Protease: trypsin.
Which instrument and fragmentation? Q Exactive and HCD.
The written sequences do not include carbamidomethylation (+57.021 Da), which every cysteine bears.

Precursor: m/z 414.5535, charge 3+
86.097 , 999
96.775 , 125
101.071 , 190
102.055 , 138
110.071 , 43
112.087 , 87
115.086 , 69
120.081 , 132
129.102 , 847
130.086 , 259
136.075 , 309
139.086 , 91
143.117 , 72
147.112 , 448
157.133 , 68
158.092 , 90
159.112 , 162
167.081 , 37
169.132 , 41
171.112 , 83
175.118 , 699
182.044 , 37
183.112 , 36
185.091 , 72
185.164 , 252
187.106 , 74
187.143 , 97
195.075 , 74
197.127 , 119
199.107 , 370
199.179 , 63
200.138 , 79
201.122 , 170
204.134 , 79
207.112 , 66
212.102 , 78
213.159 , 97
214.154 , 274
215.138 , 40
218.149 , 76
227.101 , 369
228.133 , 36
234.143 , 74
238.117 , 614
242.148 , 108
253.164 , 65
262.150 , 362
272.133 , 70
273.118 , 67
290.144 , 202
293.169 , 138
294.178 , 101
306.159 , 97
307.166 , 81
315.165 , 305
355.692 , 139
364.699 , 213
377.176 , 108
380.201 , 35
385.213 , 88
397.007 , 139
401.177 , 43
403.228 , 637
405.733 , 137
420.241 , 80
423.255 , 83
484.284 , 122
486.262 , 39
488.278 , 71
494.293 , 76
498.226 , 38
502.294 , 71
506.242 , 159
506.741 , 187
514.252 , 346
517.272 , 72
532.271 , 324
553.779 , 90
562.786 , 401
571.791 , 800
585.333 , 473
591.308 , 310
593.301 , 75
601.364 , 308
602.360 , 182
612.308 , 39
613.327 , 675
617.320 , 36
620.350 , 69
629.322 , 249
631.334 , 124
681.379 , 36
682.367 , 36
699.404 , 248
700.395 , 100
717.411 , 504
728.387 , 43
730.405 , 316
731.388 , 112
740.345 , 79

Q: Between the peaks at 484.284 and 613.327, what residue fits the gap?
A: The spacing of 129.043 matches glutamate (E), whose residue mass is 129.043.

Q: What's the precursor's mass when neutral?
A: Subtract 1.00728 from the m/z and multiply the result by 3: 1240.639 Da.

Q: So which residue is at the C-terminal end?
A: Arginine, i.e. R.

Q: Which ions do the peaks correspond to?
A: y1 +R 175.118, y2 +D 290.144, y3 +L 403.228, y4 +E 532.271, y5 +P 629.322, y5++ 315.165, y9++ 571.791, b2 +VL 213.159, b4 +RD 484.284, b5 +E 613.327, b5++ 307.166, b6++ +P 355.692, y1-NH3 158.092, y2-H2O 272.133, y2-NH3 273.118, y3-H2O 385.213, y5-H2O++ 306.159, y8-H2O++ 506.242, y9-H2O++ 562.786, a2 185.164, a5 585.333, int. RDE 401.177, int. RDEP 498.226, immonium L/I 86.097, immonium E 102.055, immonium R-NH3 112.087, y8-H2O++ iso1 506.741

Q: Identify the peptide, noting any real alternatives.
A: VLRDEPELDR
Match confidence: 99%
Could also be: nothing close

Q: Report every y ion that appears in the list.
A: y1, y2, y3, y4, y5 and y9.

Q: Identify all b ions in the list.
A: b2, b4, b5 and b6.

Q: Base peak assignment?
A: The ion immonium L/I accounts for m/z 86.097: the immonium ion of leucine or isoleucine.

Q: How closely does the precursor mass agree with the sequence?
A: Taking 414.5543 as the calculated m/z, the error equals -2.0 ppm.